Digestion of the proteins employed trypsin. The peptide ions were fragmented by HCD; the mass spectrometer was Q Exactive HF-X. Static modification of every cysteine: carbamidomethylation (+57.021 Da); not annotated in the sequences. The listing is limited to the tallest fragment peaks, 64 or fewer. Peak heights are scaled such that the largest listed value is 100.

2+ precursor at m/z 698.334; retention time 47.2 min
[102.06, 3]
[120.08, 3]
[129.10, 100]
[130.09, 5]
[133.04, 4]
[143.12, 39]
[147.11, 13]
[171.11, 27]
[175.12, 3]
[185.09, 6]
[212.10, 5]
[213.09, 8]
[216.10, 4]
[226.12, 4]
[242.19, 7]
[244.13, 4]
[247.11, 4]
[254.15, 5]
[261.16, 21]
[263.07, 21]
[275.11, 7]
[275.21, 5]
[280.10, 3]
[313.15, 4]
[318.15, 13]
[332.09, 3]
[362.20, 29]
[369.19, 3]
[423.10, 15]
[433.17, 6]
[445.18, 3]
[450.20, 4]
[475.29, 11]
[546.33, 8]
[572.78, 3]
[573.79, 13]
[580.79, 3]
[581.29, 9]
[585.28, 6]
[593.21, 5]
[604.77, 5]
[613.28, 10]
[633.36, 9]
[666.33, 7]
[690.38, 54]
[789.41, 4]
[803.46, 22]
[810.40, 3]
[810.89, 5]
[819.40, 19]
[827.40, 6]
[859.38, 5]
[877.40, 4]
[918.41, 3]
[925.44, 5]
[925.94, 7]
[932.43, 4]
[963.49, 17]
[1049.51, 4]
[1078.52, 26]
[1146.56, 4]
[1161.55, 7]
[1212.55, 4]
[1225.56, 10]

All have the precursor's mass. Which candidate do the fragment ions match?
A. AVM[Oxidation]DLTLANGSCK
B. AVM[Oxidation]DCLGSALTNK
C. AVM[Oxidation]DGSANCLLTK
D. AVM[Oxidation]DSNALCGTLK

B = AVM[Oxidation]DCLGSALTNK. Ion matches (b and y): 8 for A, 16 for B, 8 for C and 8 for D.

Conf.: 0.99
Identified fragments: y1-H2O at 129.10, y1-NH3 at 130.09, immonium C(cam) at 133.04, a2 at 143.12, y1 at 147.11, b2 at 171.11, int. TN at 216.10, y2-NH3 at 244.13, int. VM[Oxidation] at 247.11, b3-CH4SO at 254.15, y2 at 261.16, int. M[Oxidation]D at 263.07, b3 at 318.15, y3 at 362.20, int. M[Oxidation]DC at 423.10, b4 at 433.17, y4 at 475.29, y5 at 546.33, y11-CH4SO^2+ at 581.29, b5 at 593.21, y11-NH3^2+ at 604.77, y11^2+ at 613.28, y6 at 633.36, precursor-CH4SO^2+ at 666.33, y7 at 690.38, y8 at 803.46, y9 at 963.49, y10 at 1078.52, y11-CH4SO at 1161.55, y11 at 1225.56